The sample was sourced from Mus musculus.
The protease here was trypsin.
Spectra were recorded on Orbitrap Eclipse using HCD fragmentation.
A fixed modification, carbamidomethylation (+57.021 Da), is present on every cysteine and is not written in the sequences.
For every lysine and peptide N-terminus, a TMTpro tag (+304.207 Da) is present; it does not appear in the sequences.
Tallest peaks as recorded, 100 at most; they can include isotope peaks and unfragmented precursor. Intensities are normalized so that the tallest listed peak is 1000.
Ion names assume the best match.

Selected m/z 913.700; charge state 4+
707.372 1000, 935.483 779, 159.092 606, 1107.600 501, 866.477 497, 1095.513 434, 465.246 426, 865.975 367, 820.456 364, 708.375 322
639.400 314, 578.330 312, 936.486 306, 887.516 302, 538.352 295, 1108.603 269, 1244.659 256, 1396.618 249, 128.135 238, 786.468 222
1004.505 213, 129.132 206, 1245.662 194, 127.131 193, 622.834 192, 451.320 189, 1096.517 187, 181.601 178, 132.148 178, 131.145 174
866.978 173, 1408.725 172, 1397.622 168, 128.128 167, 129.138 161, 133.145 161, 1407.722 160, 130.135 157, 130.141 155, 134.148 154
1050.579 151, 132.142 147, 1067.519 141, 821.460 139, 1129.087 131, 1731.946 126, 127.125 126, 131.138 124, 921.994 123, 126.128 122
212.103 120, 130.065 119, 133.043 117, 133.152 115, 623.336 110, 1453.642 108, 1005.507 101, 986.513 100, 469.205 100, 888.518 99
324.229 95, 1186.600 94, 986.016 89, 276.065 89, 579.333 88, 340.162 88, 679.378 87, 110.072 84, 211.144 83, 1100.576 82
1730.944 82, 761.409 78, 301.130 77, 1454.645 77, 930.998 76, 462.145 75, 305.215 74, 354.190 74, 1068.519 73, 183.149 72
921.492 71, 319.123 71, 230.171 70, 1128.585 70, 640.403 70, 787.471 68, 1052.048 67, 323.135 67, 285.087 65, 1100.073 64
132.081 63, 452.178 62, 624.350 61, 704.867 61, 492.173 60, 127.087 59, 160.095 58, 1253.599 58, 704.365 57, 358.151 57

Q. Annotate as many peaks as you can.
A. 451.320 y(1); 538.352 y(2); 639.400 y(3); 786.468 y(4); 887.516 y(5); 1050.579 y(6); 1107.600 y(7); 1244.659 y(8); 622.834 y(8)^2; 1407.722 y(9); 704.365 y(9)^2; 1730.944 y(12); 865.975 y(12)^2; 1100.073 y(16)^2; 1128.585 y(17)^2; 465.246 b(1); 578.330 b(2); 707.372 b(3); 820.456 b(4); 935.483 b(5); 1095.513 b(6); 1396.618 b(8); 1453.642 b(9); 921.492 y(13)-18^2; 986.016 y(14)-17^2; 679.378 a(3); 1067.519 a(6); 183.149 PI-28 internal; 211.144 PI internal; 212.103 PN internal; 276.065 DC internal; 301.130 YH internal; 324.229 PII internal; 340.162 PNQ internal; 358.151 YHG internal; 462.145 DCW internal; 469.205 PNQE internal; 624.350 PIIYH internal; 110.072 immonium H; 133.043 immonium C(cam); 159.092 immonium W; 305.215 tag ion; 126.128 reporter ion; 127.125 reporter ion; 127.131 reporter ion; 128.128 reporter ion; 128.135 reporter ion; 129.132 reporter ion; 129.138 reporter ion; 130.135 reporter ion; 130.141 reporter ion; 131.138 reporter ion; 131.145 reporter ion; 132.142 reporter ion; 132.148 reporter ion; 133.145 reporter ion; 133.152 reporter ion; 134.148 reporter ion; 160.095 immonium W 13C; 579.333 b(2) 13C; 623.336 y(8)^2 13C; 640.403 y(3) 13C; 704.867 y(9)^2 13C; 708.375 b(3) 13C; 787.471 y(4) 13C; 821.460 b(4) 13C; 866.477 y(12)^2 13C; 866.978 y(12)^2 13C2; 888.518 y(5) 13C; 921.994 y(13)-18^2 13C; 936.486 b(5) 13C; 986.513 y(14)-17^2 13C; 1068.519 a(6) 13C; 1096.517 b(6) 13C; 1100.576 y(16)^2 13C; 1108.603 y(7) 13C; 1129.087 y(17)^2 13C; 1245.662 y(8) 13C; 1397.622 b(8) 13C; 1408.725 y(9) 13C; 1454.645 b(9) 13C; 1731.946 y(12) 13C

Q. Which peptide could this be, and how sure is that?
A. CLELDCWDGPNQEPIIYHGYTFTSK
Chance of being right: 0.99